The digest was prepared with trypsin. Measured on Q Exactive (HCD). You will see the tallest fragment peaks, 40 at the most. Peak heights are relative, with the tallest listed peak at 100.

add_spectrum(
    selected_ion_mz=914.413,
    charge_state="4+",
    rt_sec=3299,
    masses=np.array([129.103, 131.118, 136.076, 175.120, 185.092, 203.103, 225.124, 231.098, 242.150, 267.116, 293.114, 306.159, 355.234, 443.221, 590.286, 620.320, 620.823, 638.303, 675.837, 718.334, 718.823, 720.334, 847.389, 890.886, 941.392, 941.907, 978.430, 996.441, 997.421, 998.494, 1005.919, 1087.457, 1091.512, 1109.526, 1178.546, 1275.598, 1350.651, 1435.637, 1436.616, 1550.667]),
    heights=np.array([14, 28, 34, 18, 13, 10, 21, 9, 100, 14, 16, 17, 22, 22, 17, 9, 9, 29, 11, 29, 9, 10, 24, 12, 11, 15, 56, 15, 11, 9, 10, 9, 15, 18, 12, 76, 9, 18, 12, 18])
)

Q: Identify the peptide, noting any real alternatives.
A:
* IQIFEKGDFSGQMYETTEDC[Carbamidomethyl]PSIMEQFHMR	0.99

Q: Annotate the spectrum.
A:
  136.076 imm. Y
  175.120 y1
  185.092 PS internal
  203.103 TT internal
  225.124 b2-NH3
  231.098 ET internal
  242.150 b2
  293.114 YE internal
  306.159 y2
  355.234 b3
  443.221 y3
  590.286 y4
  638.303 y10++
  675.837 b12++
  847.389 y6
  890.886 y14++
  941.392 y15++
  978.430 y7
  997.421 y16-NH3++
  1005.919 y16++
  1087.457 y17++
  1091.512 y8
  1178.546 y9
  1275.598 y10
  1435.637 y11
  1550.667 y12